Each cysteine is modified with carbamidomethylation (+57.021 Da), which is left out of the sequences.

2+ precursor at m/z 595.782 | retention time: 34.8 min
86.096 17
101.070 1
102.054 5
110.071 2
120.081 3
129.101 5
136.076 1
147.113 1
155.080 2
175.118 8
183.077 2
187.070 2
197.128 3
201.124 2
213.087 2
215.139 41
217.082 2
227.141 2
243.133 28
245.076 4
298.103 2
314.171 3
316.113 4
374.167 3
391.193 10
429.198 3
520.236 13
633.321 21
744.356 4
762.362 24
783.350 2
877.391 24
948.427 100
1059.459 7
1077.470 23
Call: LEADELESER, probability 0.99
Formula: C48H79N13O22; Backbone bonds with an ion: 8 of 9; Protein's organism: Toxoplasma gondii; Residues whose order the peaks leave open: S8-E9
Matched peaks:
imm L/I: 86.096
imm E: 102.054
y1: 175.118
int. AD: 187.070
a2: 215.139
int. ES: 217.082
b2: 243.133
int. DE: 245.076
int. EAD-H2O: 298.103
b3: 314.171
int. EAD: 316.113
y3-NH3: 374.167
y3: 391.193
b4: 429.198
y4: 520.236
y5: 633.321
y6-H2O: 744.356
y6: 762.362
y7: 877.391
y8: 948.427
y9-H2O: 1059.459
y9: 1077.470

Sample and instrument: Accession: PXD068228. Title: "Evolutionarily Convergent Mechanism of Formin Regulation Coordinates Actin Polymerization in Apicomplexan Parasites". The sample material stems from Toxoplasma gondii ME49. The protease used was trypsin. The mass spectrometer used for acquisition was Orbitrap Eclipse.